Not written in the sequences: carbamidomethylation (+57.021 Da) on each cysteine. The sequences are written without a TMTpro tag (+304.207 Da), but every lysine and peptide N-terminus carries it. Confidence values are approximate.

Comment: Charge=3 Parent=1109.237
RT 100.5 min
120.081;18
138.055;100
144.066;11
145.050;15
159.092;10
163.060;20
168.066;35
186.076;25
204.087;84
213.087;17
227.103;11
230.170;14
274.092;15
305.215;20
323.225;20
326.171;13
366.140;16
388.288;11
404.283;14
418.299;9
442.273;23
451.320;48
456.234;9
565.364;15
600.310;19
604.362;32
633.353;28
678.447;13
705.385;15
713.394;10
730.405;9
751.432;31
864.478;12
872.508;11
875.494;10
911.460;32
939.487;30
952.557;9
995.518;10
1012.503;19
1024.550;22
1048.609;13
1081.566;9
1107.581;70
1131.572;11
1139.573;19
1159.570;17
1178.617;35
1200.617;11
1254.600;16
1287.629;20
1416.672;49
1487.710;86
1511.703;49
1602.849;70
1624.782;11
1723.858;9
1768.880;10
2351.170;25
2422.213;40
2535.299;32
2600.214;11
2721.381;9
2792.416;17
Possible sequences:
1. EAVFCLDDQELVPDLVAPAPELPAEQR [high]
Mods: only the fixed ones | Theoretical neutral mass: 3324.6872 Da | Explained intensity: 33% | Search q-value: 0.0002 | Observed mass: 3324.689 Da | Order not shown by the fragments: E1-V3, Q9-E10, P13-V16, P18-A19, P20-E21, P23-R27
Peaks accounted for:
y5	600.310
y6	713.394
y8	939.487
y10	1107.581
y11	1178.617
y15	1602.849
b3	604.362
b4	751.432
b5	911.460
b6	1024.550
b7	1139.573
b8	1254.600
b10	1511.703
b11	1624.782
b12	1723.858
internal PDL	326.171
F immonium	120.081
intact tag	305.215

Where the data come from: The sample was obtained from Rattus norvegicus. Sample details: material: hippocampus; time: young adult (8 weeks old at start); tmt mix: ethanol gavage and water gavage rats; fraction: 14. Proteins were subjected to digestion with trypsin. Acquisition instrument: Q Exactive HF.